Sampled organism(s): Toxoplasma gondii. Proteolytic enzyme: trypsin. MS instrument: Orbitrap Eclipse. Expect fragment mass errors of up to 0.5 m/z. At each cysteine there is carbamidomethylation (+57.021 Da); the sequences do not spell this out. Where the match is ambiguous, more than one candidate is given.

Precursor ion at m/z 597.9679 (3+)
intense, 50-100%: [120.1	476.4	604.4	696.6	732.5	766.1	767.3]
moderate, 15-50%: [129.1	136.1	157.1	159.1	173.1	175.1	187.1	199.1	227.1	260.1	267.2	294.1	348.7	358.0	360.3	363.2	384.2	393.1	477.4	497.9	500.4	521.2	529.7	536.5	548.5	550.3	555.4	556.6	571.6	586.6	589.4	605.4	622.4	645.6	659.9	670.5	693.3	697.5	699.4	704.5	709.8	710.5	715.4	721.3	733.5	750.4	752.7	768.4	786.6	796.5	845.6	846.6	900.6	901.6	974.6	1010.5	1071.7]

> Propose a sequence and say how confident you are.
YNDQSLPEIQQLSTR [99%]

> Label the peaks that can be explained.
136.1 (imm(Y)); 157.1 (y1-H2O); 175.1 (y1); 260.1 (b2-H2O); 363.2 (y3); 393.1 (b3); 476.4 (y4); 521.2 (b4); 536.5 (y9(2+)); 604.4 (y5); 605.4 (y5 M+1); 715.4 (b12(2+) or y6-NH3); 721.3 (b6); 732.5 (y6); 733.5 (y6 M+1); 845.6 (y7); 974.6 (y8); 1071.7 (y9)

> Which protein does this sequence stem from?
Uncharacterized protein (TGME49_309600, A0A125YR84), residues 738 to 752.